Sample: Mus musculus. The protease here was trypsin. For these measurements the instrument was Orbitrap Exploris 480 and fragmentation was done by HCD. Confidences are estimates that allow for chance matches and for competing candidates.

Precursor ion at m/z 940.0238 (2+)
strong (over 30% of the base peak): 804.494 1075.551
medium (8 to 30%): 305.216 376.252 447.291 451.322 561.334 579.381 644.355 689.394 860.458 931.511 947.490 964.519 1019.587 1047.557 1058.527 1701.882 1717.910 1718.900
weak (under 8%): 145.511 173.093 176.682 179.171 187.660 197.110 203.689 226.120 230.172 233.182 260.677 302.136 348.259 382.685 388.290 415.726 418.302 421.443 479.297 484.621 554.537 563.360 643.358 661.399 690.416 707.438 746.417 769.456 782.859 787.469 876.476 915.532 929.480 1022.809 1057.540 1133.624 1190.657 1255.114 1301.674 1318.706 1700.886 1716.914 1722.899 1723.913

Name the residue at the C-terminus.
K, lysine.

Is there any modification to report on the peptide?
Yes. The peptide carries the following: a TMTpro tag on the N-terminus and a TMTpro tag on K12.

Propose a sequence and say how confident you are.
- (tmtpro)-AANQGNSQPQQK(tmtpro) (confidence 99%)

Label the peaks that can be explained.
226.12 int. QP, 305.22 tag ion, 348.26 a1+, 376.25 b1+, 447.29 b2+, 451.32 y1+, 561.33 b3+, 579.38 y2+, 661.40 a4+, 689.39 b4+, 690.42 y3-NH3+, 707.44 y3+, 746.42 b5+, 787.47 y4-NH3+, 804.49 y4+, 860.46 b6+, 915.53 y5-NH3+, 929.48 b7-H2O+, 931.51 parent-NH3++, 947.49 b7+, 1019.59 y6+, 1047.56 a8+, 1057.54 b8-H2O+, 1058.53 b8-NH3+, 1075.55 b8+, 1133.62 y7+, 1190.66 y8+, 1301.67 y9-NH3+, 1318.71 y9+

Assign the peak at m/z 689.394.
For m/z 689.394, the assignment is b4+: the first 4 residues (AANQ), charge 1+.

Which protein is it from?
Rap guanine nucleotide exchange factor 4 (Rapgef4, Q9EQZ6), residues 486 to 497.